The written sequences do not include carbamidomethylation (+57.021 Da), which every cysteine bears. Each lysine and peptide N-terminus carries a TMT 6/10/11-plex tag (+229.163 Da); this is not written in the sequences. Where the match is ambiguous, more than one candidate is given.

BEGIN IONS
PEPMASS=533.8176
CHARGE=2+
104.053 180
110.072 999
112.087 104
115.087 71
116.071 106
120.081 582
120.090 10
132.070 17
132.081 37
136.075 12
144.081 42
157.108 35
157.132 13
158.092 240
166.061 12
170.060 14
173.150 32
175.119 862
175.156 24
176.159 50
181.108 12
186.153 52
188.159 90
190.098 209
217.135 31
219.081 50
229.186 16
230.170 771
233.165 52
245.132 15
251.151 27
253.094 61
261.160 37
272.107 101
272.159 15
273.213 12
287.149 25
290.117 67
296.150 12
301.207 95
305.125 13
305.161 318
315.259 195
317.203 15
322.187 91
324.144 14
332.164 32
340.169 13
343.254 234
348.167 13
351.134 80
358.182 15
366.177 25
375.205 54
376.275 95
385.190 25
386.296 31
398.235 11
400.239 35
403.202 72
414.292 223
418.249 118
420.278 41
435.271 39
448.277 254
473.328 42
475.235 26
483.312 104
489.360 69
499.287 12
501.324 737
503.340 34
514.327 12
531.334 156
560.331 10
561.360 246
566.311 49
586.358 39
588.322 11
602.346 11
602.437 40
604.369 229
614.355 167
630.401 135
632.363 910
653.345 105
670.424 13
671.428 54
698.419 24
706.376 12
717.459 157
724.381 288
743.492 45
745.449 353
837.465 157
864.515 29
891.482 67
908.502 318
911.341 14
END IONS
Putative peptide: LASMIFR (confidence 99%)
Precursor error: -0.1 ppm
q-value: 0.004
Neutral mass: 1065.621 Da
Cleavage: one end was not made by the enzyme
Stretches of unproven order: none
Fragment ions: {"175.119": "y1 +R", "322.187": "y2 +F", "435.271": "y3 +I", "566.311": "y4 +M", "653.345": "y5 +S", "724.381": "y6 +A", "343.254": "b1 +L", "414.292": "b2 +A", "501.324": "b3 +S", "632.363": "b4 +M", "745.449": "b5 +I", "157.108": "y1-H2O", "158.092": "y1-NH3", "305.161": "y2-NH3", "418.249": "y3-NH3", "706.376": "y6-H2O", "483.312": "b3-H2O", "614.355": "b4-H2O", "315.259": "a1", "386.296": "a2", "473.328": "a3", "604.369": "a4", "217.135": "int MI-CO", "219.081": "int SM", "233.165": "int IF-CO", "245.132": "int MI", "261.160": "int IF", "272.107": "int ASM-H2O", "290.117": "int ASM", "332.164": "int SMI", "403.202": "int ASMI", "104.053": "imm M", "112.087": "imm R-NH3", "120.081": "imm F", "230.170": "cleaved tag"}

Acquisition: The sample derives from Homo sapiens. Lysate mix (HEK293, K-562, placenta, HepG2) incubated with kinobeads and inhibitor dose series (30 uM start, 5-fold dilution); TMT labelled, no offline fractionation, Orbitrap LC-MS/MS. Experimental condition: material: lysate mix of HEK293, K-562, HepG2 cells and placenta; method: kinobeads pull-down, TMT labelled. The protein sample was treated with trypsin for digestion.